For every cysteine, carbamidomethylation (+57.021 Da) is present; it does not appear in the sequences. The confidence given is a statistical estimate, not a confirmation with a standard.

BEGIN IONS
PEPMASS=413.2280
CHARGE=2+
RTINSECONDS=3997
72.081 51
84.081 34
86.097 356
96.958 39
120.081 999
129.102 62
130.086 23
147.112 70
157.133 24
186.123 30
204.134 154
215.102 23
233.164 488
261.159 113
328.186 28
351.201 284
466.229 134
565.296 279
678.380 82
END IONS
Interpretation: FLVDFGK - 99%
Modified residues: none
Elemental formula: C41H60N8O10
Error: -2.2 ppm
Matched intensity: 98%
Bonds covered: 6 of 6
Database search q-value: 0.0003
Protein match: Methanethiol oxidase (SELENBP1, Q13228)
Protein's organism: Homo sapiens
Specificity: one end was not made by the enzyme
Peaks accounted for:
  72.08 imm(V)
  84.08 imm(K-NH3)
  86.10 imm(L/I)
  120.08 imm(F)
  129.10 y1-H2O
  130.09 y1-NH3
  147.11 y1
  186.12 y2-H2O
  204.13 y2
  215.10 int VD
  233.16 a2
  261.16 b2
  328.19 int LVD
  351.20 y3
  466.23 y4
  565.30 y5
  678.38 y6

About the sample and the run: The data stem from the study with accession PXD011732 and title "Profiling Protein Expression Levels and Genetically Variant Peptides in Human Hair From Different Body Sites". Sample from Homo sapiens. Protease for the digest: trypsin. Which instrument and fragmentation? Q Exactive and HCD.